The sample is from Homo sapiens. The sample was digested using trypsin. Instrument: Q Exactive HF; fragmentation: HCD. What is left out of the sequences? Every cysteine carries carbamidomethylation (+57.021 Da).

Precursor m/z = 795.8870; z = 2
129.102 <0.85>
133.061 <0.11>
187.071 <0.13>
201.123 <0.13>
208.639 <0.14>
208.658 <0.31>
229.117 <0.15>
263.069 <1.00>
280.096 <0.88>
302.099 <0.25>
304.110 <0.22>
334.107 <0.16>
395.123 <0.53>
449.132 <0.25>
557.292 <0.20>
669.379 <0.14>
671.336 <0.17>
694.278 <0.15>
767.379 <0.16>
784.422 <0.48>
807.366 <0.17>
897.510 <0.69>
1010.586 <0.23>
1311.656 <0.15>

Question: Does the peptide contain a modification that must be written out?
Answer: Yes, the peptide has oxidation on M13.

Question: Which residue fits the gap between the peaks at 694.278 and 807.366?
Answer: The residue mass of leucine or isoleucine (L/I) is 113.084, which matches the gap of 113.088.

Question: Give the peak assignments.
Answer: 133.061: y(1); 187.071: int DA; 201.123: a(2); 229.117: b(2); 263.069: y(2)-NH3; 280.096: y(2); 302.099: int DAD; 334.107: int ADM(ox); 395.123: y(3); 449.132: y(4)-NH3; 557.292: b(5); 671.336: b(6); 694.278: y(6); 784.422: b(7); 807.366: y(7); 897.510: b(8); 1010.586: b(9)

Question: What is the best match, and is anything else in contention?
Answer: DLKAENLLLDADM(ox)N
Confidence: 0.99
Runners-up: none in contention

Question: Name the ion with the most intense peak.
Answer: The peak at m/z 263.069 is the ion y(2)-NH3, which here means the last 2 residues (MN), charge 1+ after loss of ammonia.